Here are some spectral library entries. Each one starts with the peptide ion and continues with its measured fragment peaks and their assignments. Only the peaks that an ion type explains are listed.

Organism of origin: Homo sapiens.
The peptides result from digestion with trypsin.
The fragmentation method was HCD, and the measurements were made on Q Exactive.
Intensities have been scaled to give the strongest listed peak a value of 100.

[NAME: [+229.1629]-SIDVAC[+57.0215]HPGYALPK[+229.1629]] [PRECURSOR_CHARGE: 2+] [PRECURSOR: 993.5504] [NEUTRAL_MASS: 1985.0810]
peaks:
110.071;9 "imm(H)"
155.081;2 "internal PG"
230.170;38 "tag ion"
317.203;12 "b1"
318.144;5 "internal PGY"
376.275;18 "y1"
389.182;10 "internal PGYA"
430.287;7 "b2"
473.329;100 "y2"
506.759;3 "b7++"
545.315;49 "b3"
586.413;12 "y3"
644.382;13 "b4"
657.453;7 "y4"
665.326;4 "b10++"
700.840;7 "b11++"
715.420;22 "b5"
847.452;12 "a6"
875.449;27 "b6"
877.525;6 "y6"
974.587;35 "y7"
984.517;16 "a7"
1012.510;26 "b7"
1400.687;8 "b11"
Certainty: 99%

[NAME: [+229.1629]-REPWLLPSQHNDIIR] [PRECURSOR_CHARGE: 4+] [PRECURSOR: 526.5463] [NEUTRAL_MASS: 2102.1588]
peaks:
101.071;18 "imm(Q)"
110.072;100 "imm(H)"
175.119;20 "y1"
230.170;29 "tag ion"
399.727;10 "b4++"
401.287;15 "y3"
456.269;26 "b5++"
512.811;26 "b6++"
516.314;13 "y4"
595.849;7 "b8-H2O++"
604.854;10 "b8++"
630.357;27 "y5"
668.883;9 "b9++"
767.416;12 "y6"
911.531;8 "b5"
1024.616;8 "b6"
Certainty: 99%

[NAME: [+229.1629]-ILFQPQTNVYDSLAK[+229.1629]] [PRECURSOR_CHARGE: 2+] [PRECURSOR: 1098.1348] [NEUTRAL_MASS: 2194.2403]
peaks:
101.071;5 "imm(Q)"
226.119;8 "internal QP"
230.171;100 "tag ion"
315.260;33 "a1"
343.256;65 "b1"
376.277;37 "y1"
428.346;6 "a2"
447.315;22 "y2"
456.340;59 "b2"
540.278;8 "internal PQTNV"
560.397;8 "y3"
575.412;12 "a3"
603.409;48 "b3"
647.431;47 "y4"
703.474;20 "a4"
731.467;71 "b4"
762.460;11 "y5"
925.522;20 "y6"
956.574;6 "b6"
1138.626;9 "y8"
1239.673;9 "y9"
1464.793;42 "y11"
Certainty: 99%

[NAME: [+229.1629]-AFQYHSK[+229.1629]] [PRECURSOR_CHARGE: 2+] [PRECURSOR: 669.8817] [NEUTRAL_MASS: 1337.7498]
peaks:
110.072;18 "imm(H)"
230.170;100 "tag ion"
273.212;8 "a1"
301.207;14 "b1"
376.276;20 "y1"
420.280;2 "a2"
448.276;9 "b2"
463.309;16 "y2"
548.340;5 "a3"
576.337;14 "b3"
600.366;13 "y3"
711.400;4 "a4"
739.399;11 "b4"
763.423;7 "y4"
876.448;5 "b5"
891.479;4 "y5"
1038.541;4 "y6"
Certainty: 99%

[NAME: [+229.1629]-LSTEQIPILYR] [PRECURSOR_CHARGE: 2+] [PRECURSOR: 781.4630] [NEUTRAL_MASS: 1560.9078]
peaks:
101.072;8 "imm(Q)"
136.076;19 "imm(Y)"
175.119;24 "y1"
230.171;100 "tag ion"
315.260;14 "a1"
343.255;17 "b1"
430.288;8 "b2"
610.337;9 "y10++"
660.379;12 "b4"
661.405;15 "y5"
788.437;36 "b5"
901.522;21 "b6"
1219.672;20 "y10"
Certainty: 99%

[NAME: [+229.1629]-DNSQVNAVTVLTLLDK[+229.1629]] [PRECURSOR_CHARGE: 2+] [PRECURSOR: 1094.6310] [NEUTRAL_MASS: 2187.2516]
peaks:
230.170;100 "tag ion"
345.197;14 "b1"
376.276;83 "y1"
459.239;10 "b2"
491.297;25 "y2"
546.272;12 "b3"
604.389;18 "y3"
646.335;14 "a4"
674.330;38 "b4"
717.468;13 "y4"
773.399;25 "b5"
818.520;16 "y5"
887.442;25 "b6"
931.611;15 "y6"
958.479;27 "b7"
1057.548;24 "b8"
1086.122;14 "precursor-NH3++"
1131.723;17 "y8"
1158.597;12 "b9"
Certainty: 99%